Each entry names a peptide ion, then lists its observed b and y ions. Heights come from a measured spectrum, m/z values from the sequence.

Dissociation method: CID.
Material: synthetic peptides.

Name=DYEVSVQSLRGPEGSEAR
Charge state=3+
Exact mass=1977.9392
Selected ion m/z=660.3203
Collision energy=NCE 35
# m/z	Int.	annotation
246.156	1.0	y2
260.130	3.0	y5++
279.098	12.0	b2
324.651	2.0	y6++
373.177	8.0	y7++
375.199	21.0	y3
401.688	12.0	y8++
408.140	20.0	b3
462.231	4.0	y4
479.739	23.0	y9++
507.209	16.0	b4
519.252	10.0	y5
536.281	15.0	y10++
579.797	30.0	y11++
589.296	56.0	b10++
594.241	19.0	b5
617.807	25.0	b11++
643.826	48.0	y12++
648.295	72.0	y6
666.333	4.0	b12++
693.309	33.0	b6
730.854	11.0	b13++
736.876	100.0	y14++
745.348	8.0	y7
759.365	9.0	b14++
786.410	64.0	y15++
802.369	40.0	y8
821.368	6.0	b7
850.932	89.0	y16++
867.402	18.0	b16++
902.921	16.0	b17++
908.400	18.0	b8
932.463	4.0	y17++
1021.484	5.0	b9
1071.554	2.0	y10
1177.585	7.0	b10
1234.606	3.0	b11

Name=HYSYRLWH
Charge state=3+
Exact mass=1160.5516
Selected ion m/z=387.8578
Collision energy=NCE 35
# m/z	Int.	annotation
156.077	36.0	y1
228.124	4.0	y3++
276.116	2.0	b4++
301.130	20.0	b2
306.174	8.0	y4++
342.156	9.0	y2
354.167	11.0	b5++
410.709	15.0	b6++
431.222	27.0	y6++
455.240	3.0	y3
503.748	57.0	b7++
512.754	100.0	y7++
551.225	1.0	b4
611.341	3.0	y4
707.326	3.0	b5
774.405	2.0	y5
820.410	1.0	b6
861.437	1.0	y6

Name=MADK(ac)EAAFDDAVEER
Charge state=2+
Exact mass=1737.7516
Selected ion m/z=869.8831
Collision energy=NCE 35
# m/z	Int.	annotation
304.162	9.0	y2
318.112	2.0	b3
433.204	34.0	y3
488.217	7.0	b4
532.273	14.0	y4
568.732	1.0	b10++
603.310	14.0	y5
604.250	1.0	b11++
617.260	26.0	b5
626.278	1.0	y11++
653.785	4.0	b12++
688.297	27.0	b6
711.331	10.0	y12++
718.337	21.0	y6
759.334	40.0	b7
768.844	9.0	y13++
782.827	2.0	b14++
804.363	3.0	y14++
833.364	64.0	y7
906.403	27.0	b8
980.432	100.0	y8
1021.430	11.0	b9
1051.469	78.0	y9
1122.506	68.0	y10
1136.456	8.0	b10
1207.494	11.0	b11
1251.549	27.0	y11
1306.562	28.0	b12
1421.654	3.0	y12
1435.605	6.0	b13
1536.681	2.0	y13
1564.647	5.0	b14

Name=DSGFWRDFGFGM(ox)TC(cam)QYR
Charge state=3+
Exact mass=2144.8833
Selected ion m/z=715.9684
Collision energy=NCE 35
# m/z	Int.	annotation
233.624	1.5	y3++
260.088	6.1	b3
313.639	13.6	y4++
338.182	16.7	y2
364.163	6.1	y5++
375.172	4.5	b6++
407.156	16.7	b4
432.685	4.5	b7++
437.681	6.1	y6++
466.241	45.5	y3
506.220	6.1	b8++
534.730	4.5	b9++
539.726	16.7	y8++
568.237	40.9	y9++
593.235	12.1	b5
608.265	54.5	b10++
626.271	100.0	y4
636.775	28.8	b11++
641.771	16.7	y10++
699.284	47.0	y11++
710.293	22.7	b12++
727.319	42.4	y5
749.337	12.1	b6
760.817	25.8	b13++
777.335	28.8	y12++
840.832	12.1	b14++
864.363	18.2	b7
870.375	65.1	y13++
874.355	22.7	y6
904.861	30.3	b15++
931.376	51.5	y7
943.909	12.1	y14++
972.419	37.9	y15++
986.393	30.3	b16++
1011.432	25.8	b8
1015.935	4.5	y16++
1068.453	24.2	b9
1078.444	4.5	y8
1135.466	7.6	y9
1215.522	27.3	b10
1272.543	4.5	b11
1419.579	3.0	b12

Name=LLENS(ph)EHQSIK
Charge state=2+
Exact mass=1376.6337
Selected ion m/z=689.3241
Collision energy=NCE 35
# m/z	Int.	annotation
227.175	41.0	b2
260.197	15.0	y2
347.229	65.0	y3
356.218	42.0	b3
452.184	4.0	b7++
454.697	3.0	y7++
470.261	38.0	b4
475.287	59.0	y4
511.719	26.0	y8++
516.213	14.0	b8++
559.729	31.0	b9++
576.240	22.0	y9++
612.346	100.0	y5
616.271	7.0	b10++
632.782	83.0	y10++
637.259	16.0	b5
741.389	49.0	y6
766.302	4.0	b6
903.361	37.0	b7
908.387	42.0	y7
1022.430	45.0	y8
1031.419	50.0	b8
1118.451	16.0	b9
1151.473	35.0	y9
1231.535	40.0	b10

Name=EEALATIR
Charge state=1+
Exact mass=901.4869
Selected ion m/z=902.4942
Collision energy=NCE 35
# m/z	Int.	annotation
330.130	2.0	b3
389.251	1.0	y3
443.214	8.0	b4
460.288	4.0	y4
514.251	2.0	b5
573.372	3.0	y5
615.298	3.0	b6
644.409	100.0	y6
728.383	1.0	b7
773.452	52.0	y7

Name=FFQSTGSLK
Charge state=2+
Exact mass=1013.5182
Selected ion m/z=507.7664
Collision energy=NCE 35
# m/z	Int.	annotation
260.197	2.0	y2
295.144	34.0	b2
296.669	7.0	y6++
347.229	3.0	y3
360.698	7.0	y7++
404.250	7.0	y4
423.203	13.0	b3
592.330	48.0	y6
611.282	2.0	b5
720.389	100.0	y7
867.457	6.0	y8
868.420	3.0	b8